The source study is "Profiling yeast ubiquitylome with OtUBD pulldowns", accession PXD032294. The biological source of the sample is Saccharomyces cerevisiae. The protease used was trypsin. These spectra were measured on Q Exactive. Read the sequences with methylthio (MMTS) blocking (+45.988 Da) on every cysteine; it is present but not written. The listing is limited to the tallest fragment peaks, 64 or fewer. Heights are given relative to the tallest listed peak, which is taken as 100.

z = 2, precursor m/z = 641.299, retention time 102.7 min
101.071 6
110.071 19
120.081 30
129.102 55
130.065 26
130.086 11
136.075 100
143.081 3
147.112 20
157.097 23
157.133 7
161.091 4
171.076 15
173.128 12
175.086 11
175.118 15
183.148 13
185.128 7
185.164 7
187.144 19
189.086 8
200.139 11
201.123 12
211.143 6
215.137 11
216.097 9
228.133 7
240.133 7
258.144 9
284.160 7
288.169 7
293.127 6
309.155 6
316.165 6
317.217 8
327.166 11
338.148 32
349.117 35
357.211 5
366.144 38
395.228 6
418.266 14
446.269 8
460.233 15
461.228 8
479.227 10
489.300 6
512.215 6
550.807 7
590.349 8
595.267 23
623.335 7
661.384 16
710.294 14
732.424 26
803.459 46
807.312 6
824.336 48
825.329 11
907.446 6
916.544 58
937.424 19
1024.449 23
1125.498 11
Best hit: GVTSLNDCGLTR
Conf.: high
Chemical formula: C50H88N16O19S2; Source protein: Intermembrane lipid transfer protein VPS13 (VPS13, Q07878); Stretches of unproven order: G1-V2, G9-T11
Labelled peaks:
  175.118 y1
  446.269 y4
  595.267 y5
  710.294 y6
  824.336 y7
  937.424 y8
  1024.449 y9
  1125.498 y10
  157.097 b2
  258.144 b3
  807.312 y7-NH3
  240.133 b3-H2O
  327.166 b4-H2O
  129.102 a2